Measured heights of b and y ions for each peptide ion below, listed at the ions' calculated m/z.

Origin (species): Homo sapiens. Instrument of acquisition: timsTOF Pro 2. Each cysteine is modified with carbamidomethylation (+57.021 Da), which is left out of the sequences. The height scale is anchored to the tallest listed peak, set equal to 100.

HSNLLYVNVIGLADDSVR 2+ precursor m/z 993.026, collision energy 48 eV
452.225 66 b4
476.246 23 y4
565.309 87 b5
662.310 100 y6
728.373 50 b6
827.441 45 b7
832.416 58 y8
941.484 39 b8
945.500 60 y9
1040.552 14 b9
1158.611 24 y11
1257.680 31 y12

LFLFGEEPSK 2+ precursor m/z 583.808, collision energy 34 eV
261.160 50 b2
331.198 46 y3
460.240 53 y4
589.283 31 y5
646.304 52 y6
707.376 30 b6
793.373 100 y7
906.457 57 y8
1053.525 23 y9

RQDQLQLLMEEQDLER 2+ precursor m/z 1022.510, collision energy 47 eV
400.194 42 b3
417.246 100 y3
528.253 47 b4
660.331 54 y5
789.374 65 y6
882.479 73 b7
1162.541 40 y9
1275.625 37 y10
1384.689 38 b11
1644.826 53 y13

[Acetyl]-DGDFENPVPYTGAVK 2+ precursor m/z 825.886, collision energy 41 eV
246.181 23 y2
317.218 25 y3
374.240 31 y4
475.287 59 y5
638.351 24 y6
735.404 100 y7
834.472 29 y8
916.368 30 b8
931.525 93 y9
1045.568 22 y10
1174.610 26 y11

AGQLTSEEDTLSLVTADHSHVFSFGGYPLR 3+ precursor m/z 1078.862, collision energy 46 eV
257.124 100 b3
370.208 37 b4
385.256 35 y3
471.256 69 b5
662.362 50 y6
687.331 23 b7
752.378 51 y13++
816.373 26 b8
896.462 31 y8
945.468 39 y17++
1002.010 40 y18++
1032.448 38 b10
1043.531 43 y9
1045.526 33 y19++
1046.993 75 b20++
1102.068 60 y20++
1142.599 28 y10
1152.592 30 y21++
1274.627 28 y23++
1339.148 40 y24++
1366.690 23 y12
1382.664 33 y25++
1433.188 39 y26++
1489.730 53 y27++

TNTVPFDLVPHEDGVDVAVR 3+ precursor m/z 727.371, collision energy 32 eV
317.146 69 b3
416.214 37 b4
444.293 36 y4
597.299 83 y11++
646.833 100 y12++
703.375 57 y13++
715.410 83 y7
733.352 48 b13++
760.889 51 y14++
830.437 21 y8
882.949 57 y16++
932.484 67 y17++
1096.538 41 y10
1193.591 41 y11

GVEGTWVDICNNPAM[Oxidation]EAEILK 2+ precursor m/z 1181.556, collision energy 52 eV
444.209 62 b5
630.288 59 b6
729.357 67 b7
844.384 54 b8
849.439 57 y7
1017.529 100 y9
1131.571 69 y10
1405.645 84 y12
1518.729 37 y13